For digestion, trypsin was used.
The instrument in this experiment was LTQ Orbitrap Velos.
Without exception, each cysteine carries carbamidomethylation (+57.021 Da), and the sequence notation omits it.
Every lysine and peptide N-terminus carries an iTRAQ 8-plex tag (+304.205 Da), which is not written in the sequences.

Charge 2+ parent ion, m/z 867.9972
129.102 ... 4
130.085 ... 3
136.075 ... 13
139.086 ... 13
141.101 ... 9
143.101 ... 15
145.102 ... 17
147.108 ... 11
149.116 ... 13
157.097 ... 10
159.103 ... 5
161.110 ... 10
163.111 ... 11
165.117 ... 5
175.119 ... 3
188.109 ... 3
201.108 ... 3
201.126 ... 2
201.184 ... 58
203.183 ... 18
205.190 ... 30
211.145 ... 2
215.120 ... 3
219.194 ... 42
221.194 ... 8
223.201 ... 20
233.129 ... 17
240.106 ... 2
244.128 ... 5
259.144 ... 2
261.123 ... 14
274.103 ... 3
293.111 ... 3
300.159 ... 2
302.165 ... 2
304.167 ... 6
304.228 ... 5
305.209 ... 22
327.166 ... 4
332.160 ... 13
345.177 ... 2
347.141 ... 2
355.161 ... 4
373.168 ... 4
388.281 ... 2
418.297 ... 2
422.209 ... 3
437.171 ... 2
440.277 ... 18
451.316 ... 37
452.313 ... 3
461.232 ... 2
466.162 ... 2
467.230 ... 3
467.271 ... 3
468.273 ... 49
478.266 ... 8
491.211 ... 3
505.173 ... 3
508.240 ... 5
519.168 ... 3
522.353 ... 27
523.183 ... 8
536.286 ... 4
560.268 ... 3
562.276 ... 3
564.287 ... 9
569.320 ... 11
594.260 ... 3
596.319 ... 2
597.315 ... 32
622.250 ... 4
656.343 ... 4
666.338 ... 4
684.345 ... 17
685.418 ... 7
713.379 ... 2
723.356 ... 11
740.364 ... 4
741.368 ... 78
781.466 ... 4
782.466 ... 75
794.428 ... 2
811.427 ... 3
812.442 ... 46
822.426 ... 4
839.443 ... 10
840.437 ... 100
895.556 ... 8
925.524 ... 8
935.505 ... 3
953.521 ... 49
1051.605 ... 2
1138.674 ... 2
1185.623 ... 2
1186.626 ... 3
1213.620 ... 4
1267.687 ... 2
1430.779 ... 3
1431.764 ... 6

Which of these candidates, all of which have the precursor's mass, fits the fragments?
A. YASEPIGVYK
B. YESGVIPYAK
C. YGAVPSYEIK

Selected: B, YESGVIPYAK. Count of matched b and y ions: 2 for A, 12 for B and 2 for C.

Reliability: very strong, 99%
Fragment ions: b5 at 840.437 | b4 at 741.368 | y4 at 782.466 | b1 at 468.273 | b6 at 953.521 | a5 at 812.442 | y1 at 451.316 | b2 at 597.315 | y2 at 522.353 | tag ion at 305.209 | a1 at 440.277 | internal PY-CO at 233.129 | b3 at 684.345 | internal PY at 261.123 | internal PYA at 332.160 | imm Y at 136.075 | b4-H2O at 723.356 | a2 at 569.320 | internal GV at 157.097 | y5 at 895.556 | a6 at 925.524 | y3 at 685.418 | internal SGV at 244.128 | b5-H2O at 822.426 | b3-H2O at 666.338 | internal GV-CO at 129.102 | internal ESGV at 373.168 | b6-H2O at 935.505 | internal ESG at 274.103 | y8 at 1138.674 | internal IP at 211.145